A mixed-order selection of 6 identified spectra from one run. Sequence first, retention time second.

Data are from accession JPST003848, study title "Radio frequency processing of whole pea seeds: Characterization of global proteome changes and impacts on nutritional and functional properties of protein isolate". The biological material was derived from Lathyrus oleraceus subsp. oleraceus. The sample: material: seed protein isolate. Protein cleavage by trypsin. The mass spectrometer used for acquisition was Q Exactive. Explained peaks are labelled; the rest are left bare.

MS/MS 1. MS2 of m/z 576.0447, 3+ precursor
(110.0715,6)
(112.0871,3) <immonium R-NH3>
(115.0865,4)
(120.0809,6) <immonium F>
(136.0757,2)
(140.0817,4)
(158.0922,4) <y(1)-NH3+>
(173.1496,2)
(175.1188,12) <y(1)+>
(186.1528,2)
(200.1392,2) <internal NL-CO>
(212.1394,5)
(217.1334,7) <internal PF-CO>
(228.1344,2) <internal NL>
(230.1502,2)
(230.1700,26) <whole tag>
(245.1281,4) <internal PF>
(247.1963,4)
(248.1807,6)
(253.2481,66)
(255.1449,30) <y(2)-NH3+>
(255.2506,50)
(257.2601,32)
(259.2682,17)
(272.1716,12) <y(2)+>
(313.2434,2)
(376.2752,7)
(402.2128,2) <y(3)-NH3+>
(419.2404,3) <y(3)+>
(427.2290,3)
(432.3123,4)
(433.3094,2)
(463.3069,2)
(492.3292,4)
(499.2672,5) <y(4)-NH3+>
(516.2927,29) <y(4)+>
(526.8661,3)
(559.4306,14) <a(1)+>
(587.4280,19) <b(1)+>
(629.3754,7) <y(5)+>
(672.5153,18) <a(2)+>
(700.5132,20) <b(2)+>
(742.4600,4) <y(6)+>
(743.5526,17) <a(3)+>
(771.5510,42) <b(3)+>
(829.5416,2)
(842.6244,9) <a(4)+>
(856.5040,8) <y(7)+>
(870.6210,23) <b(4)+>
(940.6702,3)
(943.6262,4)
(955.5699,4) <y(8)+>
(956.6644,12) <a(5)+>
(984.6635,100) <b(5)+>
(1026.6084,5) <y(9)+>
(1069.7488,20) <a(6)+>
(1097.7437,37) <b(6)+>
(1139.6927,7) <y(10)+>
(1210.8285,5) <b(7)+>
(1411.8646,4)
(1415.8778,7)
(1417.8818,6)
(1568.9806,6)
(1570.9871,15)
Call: (+229.16)-K(+229.16)LAVNLIPFPR (confident, 99%)
Retention time: 66.1 min

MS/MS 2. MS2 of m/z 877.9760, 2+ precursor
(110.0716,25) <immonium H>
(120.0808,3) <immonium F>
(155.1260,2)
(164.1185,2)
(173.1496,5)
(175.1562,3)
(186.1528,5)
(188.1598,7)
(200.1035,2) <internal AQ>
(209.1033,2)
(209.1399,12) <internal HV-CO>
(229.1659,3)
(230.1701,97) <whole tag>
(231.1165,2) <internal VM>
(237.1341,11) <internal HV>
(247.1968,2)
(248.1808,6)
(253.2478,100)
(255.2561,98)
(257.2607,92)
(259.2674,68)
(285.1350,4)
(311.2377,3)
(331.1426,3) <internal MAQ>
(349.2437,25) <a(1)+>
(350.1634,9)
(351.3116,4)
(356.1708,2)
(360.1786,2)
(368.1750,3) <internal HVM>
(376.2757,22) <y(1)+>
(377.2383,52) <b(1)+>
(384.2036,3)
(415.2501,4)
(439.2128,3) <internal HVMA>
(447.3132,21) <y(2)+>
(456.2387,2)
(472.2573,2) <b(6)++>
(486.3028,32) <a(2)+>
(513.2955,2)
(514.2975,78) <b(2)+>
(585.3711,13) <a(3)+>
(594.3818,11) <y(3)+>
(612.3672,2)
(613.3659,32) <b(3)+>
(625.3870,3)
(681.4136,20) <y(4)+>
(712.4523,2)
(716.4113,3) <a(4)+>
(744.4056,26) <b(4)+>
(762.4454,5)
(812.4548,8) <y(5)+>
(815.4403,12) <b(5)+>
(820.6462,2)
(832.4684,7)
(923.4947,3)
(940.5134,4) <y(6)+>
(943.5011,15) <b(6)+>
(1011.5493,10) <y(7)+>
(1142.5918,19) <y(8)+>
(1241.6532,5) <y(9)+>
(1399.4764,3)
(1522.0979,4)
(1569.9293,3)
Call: (+229.16)-FHVMAQMSFAK(+229.16) (confident, 99%)
Retention time: 55.9 min

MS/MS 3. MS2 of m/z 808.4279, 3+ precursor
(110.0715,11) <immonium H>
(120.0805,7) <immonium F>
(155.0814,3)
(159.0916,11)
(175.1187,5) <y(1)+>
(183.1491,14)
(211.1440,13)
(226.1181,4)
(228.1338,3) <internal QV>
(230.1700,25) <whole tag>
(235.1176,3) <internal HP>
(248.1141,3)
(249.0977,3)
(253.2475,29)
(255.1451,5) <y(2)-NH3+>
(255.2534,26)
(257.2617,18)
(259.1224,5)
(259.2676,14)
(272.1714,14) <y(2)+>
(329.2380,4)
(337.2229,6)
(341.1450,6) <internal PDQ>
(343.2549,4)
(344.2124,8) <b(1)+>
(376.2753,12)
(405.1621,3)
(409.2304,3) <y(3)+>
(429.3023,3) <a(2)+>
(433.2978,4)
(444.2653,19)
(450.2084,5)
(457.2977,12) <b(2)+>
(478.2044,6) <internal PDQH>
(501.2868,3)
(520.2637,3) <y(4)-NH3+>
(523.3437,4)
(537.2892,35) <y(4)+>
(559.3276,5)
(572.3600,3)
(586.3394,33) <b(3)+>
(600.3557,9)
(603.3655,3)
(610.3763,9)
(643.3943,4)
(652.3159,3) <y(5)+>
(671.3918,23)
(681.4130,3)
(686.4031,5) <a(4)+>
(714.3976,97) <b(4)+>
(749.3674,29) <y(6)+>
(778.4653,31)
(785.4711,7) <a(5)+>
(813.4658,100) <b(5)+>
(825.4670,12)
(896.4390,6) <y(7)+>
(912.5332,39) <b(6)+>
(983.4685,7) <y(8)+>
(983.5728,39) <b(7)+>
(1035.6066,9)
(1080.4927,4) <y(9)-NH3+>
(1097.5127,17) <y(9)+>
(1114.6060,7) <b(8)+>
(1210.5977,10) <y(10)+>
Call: (+229.16)-NLEQVVAMVLNSFPDQHPR (confident, 99%)
Retention time: 92.8 min

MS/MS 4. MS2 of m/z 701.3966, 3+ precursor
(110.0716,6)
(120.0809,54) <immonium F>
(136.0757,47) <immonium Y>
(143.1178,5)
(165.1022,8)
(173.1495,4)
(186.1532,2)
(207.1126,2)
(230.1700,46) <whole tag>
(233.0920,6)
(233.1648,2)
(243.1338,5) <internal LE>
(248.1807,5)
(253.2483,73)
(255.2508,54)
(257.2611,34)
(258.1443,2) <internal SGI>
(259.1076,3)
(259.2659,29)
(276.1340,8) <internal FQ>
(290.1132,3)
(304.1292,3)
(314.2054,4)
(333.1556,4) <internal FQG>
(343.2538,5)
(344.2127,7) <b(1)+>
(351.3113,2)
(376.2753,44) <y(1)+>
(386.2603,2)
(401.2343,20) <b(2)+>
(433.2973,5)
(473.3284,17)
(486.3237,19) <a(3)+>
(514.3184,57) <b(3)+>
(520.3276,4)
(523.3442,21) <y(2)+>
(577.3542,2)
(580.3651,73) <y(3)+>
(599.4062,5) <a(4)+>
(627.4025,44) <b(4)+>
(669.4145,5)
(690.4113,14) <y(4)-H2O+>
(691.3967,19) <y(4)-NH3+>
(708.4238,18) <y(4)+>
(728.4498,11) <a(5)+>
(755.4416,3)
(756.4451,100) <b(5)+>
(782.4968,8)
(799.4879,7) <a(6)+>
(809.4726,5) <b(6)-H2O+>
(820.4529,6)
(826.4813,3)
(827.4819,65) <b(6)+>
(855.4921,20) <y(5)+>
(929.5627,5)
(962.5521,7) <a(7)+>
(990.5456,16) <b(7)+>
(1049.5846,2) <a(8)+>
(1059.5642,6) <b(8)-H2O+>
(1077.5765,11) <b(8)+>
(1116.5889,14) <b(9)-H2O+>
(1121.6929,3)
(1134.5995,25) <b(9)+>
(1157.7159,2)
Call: (+229.16)-NGILEAYSGIFQGFK(+229.16) (confident, 99%)
Retention time: 84.0 min

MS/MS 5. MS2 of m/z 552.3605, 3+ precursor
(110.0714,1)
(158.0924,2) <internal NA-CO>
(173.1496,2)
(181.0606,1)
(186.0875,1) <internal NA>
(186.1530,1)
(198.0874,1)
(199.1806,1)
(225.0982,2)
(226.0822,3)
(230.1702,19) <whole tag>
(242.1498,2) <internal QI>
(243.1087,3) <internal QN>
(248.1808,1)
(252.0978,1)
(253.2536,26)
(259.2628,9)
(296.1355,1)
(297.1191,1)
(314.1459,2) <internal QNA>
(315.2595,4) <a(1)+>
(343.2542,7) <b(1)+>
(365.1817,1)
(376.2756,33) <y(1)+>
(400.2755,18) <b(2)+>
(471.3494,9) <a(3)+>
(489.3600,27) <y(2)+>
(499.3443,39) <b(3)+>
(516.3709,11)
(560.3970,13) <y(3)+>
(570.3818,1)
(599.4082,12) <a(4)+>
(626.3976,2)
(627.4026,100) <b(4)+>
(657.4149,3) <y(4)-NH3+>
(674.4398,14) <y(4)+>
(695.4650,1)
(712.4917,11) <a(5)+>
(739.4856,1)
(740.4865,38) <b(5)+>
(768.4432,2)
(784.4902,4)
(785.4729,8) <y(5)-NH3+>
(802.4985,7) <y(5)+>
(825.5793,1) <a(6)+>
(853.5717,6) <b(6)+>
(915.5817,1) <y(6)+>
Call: (+229.16)-IGVQIIQNALK(+229.16) (confident, 99%)
Retention time: 71.6 min

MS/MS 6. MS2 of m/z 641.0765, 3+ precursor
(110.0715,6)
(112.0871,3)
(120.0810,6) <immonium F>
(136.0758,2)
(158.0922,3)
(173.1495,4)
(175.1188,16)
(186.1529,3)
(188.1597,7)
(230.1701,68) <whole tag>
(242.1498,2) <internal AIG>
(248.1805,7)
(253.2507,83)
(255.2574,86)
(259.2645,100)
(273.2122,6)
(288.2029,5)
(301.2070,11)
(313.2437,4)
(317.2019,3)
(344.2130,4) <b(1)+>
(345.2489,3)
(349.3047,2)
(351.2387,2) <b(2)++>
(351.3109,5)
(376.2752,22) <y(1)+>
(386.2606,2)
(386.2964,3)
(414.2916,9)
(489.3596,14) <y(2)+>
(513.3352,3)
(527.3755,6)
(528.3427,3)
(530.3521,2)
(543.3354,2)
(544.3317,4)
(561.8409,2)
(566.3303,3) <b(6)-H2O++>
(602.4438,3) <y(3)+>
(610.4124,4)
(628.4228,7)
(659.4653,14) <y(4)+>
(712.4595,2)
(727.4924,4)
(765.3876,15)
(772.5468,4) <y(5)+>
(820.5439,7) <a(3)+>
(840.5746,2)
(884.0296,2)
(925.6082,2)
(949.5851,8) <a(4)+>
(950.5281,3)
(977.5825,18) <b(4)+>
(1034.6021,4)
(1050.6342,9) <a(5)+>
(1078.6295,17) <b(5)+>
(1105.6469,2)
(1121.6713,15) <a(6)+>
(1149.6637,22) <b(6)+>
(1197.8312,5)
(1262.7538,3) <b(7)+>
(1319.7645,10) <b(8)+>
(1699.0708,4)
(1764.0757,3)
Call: (+229.16)-NK(+229.16)FETAIGILK(+229.16) (confident, 99%)
Retention time: 61.7 min